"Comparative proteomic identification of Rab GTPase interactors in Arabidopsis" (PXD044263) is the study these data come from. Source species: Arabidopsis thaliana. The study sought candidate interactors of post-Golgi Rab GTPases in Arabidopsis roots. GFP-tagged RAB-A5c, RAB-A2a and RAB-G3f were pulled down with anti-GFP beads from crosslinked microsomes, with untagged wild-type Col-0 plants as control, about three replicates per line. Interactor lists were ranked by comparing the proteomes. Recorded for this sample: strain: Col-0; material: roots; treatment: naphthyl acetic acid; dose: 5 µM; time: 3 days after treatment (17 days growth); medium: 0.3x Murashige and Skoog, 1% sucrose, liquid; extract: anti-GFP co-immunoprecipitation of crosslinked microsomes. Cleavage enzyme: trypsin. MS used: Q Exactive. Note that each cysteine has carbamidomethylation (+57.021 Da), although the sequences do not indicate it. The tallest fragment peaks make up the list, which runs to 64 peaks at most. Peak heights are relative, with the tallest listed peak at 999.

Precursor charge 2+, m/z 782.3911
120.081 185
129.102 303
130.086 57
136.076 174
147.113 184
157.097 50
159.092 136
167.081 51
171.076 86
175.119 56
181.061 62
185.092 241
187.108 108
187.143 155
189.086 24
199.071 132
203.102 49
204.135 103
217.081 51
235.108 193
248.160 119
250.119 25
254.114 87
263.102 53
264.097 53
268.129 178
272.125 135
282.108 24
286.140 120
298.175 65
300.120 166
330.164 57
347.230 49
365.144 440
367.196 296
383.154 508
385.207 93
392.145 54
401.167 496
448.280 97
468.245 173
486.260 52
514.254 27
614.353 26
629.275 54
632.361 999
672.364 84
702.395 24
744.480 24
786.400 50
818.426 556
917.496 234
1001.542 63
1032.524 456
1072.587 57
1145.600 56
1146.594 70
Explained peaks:
147.113 → y1
248.160 → y2
347.230 → y3
448.280 → y4
632.361 → y6
818.426 → y8
917.496 → y9
1032.524 → y10
1145.600 → y11
217.081 → b2
129.102 → y1-H2O
130.086 → y1-NH3
614.353 → y6-H2O
199.071 → b2-H2O
300.120 → b3-H2O
401.167 → b4-H2O
514.254 → b5-H2O
629.275 → b6-H2O
189.086 → a2
157.097 → VG internal
167.081 → PS-H2O internal
185.092 → PS internal
203.102 → TT internal
268.129 → VGE-H2O internal
272.125 → DVG internal
286.140 → VGE internal
330.164 → TID internal
385.207 → IDVG internal
1146.594 → y11+i
Leading candidate: ESTTIDVGEPSTVTK (confident, 99%)
Mods: none
Calculated monoisotopic mass: 1562.7675 Da
Matched intensity: 60%
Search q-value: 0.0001
Protein: Casparian strip membrane protein 1 (CASP1, Q9SIH4)
Species: Arabidopsis thaliana
Measured neutral mass: 1562.768 Da